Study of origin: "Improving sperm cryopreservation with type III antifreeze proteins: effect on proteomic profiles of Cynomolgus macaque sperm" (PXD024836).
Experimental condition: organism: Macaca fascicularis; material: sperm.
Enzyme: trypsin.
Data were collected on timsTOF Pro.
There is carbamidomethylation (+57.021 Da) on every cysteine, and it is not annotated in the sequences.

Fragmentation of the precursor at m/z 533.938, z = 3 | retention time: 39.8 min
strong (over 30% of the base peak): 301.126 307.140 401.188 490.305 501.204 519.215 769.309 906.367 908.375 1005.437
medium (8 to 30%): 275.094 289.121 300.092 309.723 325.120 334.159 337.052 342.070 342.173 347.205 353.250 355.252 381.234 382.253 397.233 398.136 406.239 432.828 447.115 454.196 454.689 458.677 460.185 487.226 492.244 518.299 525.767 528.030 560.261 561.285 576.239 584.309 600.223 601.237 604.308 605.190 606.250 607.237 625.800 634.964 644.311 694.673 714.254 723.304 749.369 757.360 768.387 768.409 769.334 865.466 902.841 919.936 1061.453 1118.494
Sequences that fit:
#1 SIIPAIVHYSPDCK - 90%
PTMs: only the fixed ones
Calculated mass: 1598.8127 Da
Explained intensity: 33%
Ions assigned: {"y(2)": 307.140, "internal VHYS": 487.226, "y(4)-H2O": 501.204, "internal PAIVH": 518.299, "y(4)": 519.215, "y(5)": 606.250, "y(6)": 769.309, "y(7)": 906.367, "y(8)": 1005.437}